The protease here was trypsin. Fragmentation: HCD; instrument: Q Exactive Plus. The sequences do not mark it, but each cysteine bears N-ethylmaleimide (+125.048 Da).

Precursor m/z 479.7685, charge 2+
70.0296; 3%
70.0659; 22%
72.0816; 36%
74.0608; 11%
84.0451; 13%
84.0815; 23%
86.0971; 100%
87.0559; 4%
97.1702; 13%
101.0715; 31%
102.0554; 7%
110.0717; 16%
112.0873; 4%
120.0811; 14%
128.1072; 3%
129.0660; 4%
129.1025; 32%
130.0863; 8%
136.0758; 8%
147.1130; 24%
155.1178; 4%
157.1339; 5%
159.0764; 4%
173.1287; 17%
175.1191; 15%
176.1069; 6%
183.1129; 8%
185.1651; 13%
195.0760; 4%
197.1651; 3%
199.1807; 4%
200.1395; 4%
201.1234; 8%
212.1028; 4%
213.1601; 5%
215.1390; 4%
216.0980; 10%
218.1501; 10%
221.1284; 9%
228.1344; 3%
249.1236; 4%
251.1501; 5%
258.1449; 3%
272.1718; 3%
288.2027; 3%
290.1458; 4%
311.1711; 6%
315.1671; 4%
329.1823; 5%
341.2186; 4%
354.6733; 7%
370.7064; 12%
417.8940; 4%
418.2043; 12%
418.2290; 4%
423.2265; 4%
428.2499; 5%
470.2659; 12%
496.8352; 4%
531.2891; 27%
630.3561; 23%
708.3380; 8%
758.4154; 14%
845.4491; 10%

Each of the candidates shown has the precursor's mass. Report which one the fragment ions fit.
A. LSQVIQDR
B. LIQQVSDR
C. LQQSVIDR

Pick A, LSQVIQDR.

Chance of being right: 0.99
Peak labels: 175.1191 is y1, 290.1458 is y2, 418.2043 is y3, 531.2891 is y4, 630.3561 is y5, 758.4154 is y6, 845.4491 is y7, 423.2265 is y7++, 201.1234 is b2, 329.1823 is b3, 428.2499 is b4, 370.7064 is y6-H2O++, 183.1129 is b2-H2O, 311.1711 is b3-H2O, 173.1287 is a2, 185.1651 is internal VI-CO, 200.1395 is internal QV-CO, 213.1601 is internal VI, 216.0980 is internal SQ, 228.1344 is internal QV, 315.1671 is internal SQV, 341.2186 is internal QVI, 72.0816 is imm V, 84.0451 is imm Q-NH3, 86.0971 is imm L/I, 101.0715 is imm Q, 112.0873 is imm R-NH3